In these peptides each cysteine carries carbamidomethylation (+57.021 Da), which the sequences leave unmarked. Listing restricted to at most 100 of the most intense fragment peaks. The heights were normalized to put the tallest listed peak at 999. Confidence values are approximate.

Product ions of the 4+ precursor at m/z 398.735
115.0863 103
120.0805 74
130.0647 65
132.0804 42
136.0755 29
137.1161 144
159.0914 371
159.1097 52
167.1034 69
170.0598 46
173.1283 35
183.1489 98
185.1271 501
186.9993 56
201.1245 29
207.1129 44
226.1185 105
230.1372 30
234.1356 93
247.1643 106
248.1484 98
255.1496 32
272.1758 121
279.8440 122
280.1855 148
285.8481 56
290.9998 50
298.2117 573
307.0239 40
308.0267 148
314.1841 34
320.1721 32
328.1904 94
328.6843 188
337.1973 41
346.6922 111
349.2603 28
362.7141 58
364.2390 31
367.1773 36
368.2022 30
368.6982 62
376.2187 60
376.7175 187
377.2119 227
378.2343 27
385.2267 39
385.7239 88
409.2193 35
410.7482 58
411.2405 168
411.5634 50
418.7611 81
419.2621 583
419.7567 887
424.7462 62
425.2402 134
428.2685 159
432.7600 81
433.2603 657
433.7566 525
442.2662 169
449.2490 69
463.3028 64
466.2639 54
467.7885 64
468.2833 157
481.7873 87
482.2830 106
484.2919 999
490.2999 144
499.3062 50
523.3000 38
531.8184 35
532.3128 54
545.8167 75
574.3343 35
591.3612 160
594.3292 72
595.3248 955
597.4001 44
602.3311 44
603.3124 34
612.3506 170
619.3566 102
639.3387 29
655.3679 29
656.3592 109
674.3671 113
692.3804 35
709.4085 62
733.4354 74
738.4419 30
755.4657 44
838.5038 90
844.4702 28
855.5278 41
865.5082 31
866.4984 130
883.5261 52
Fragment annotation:
m/z 159.09: imm. W
m/z 185.13: y1
m/z 226.12: int(PQ)
m/z 234.14: y3-17(2+)
m/z 247.16: b2-18
m/z 248.15: b2-17
m/z 298.21: y2
m/z 328.19: b5-18(2+)
m/z 328.68: b5-17(2+)
m/z 337.20: b5(2+)
m/z 346.69: y5-17(2+)
m/z 376.72: b6-18(2+)
m/z 377.21: b6-17(2+)
m/z 385.72: b6(2+)
m/z 409.22: int(QNR[Label:13C(6)15N(4)])
m/z 433.26: b7-18(2+)
m/z 433.76: b7-17(2+)
m/z 442.27: b7(2+)
m/z 481.79: b8-18(2+)
m/z 482.28: b8-17(2+)
m/z 484.29: y3
m/z 545.82: b9-18(2+)
m/z 595.32: y4-17
m/z 612.35: y4
m/z 656.36: b5-17
m/z 692.38: y5-17
m/z 709.41: y5
m/z 855.53: a7
m/z 865.51: b7-18
m/z 866.50: b7-17
m/z 883.53: b7
Ranking:
1) QK[Label:13C(6)15N(2)]QNR[Label:13C(6)15N(4)]PIPQWIR[Label:13C(6)15N(4)] - 99%
Mods: a heavy SILAC label on K2, a heavy SILAC label on R5 and a heavy SILAC label on R12; Molecular formula: C52[13C]18H114N14[15N]10O17; Intensity explained: 54%; Backbone bonds with an ion: 7 of 11

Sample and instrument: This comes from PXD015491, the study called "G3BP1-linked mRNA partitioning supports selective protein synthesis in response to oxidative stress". The sample was obtained from Homo sapiens. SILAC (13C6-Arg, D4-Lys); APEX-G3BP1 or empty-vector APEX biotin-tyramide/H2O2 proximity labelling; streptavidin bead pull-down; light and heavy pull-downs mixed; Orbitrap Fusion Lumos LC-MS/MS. Sample conditions: strain: PC-3; material: cells; extract: streptavidin pull-down of APEX-biotinylated proteins; silac mix: light empty-vector APEX control and heavy APEX-G3BP1. The proteins underwent trypsin digestion. Instrument: Orbitrap Fusion Lumos (fragmentation by HCD).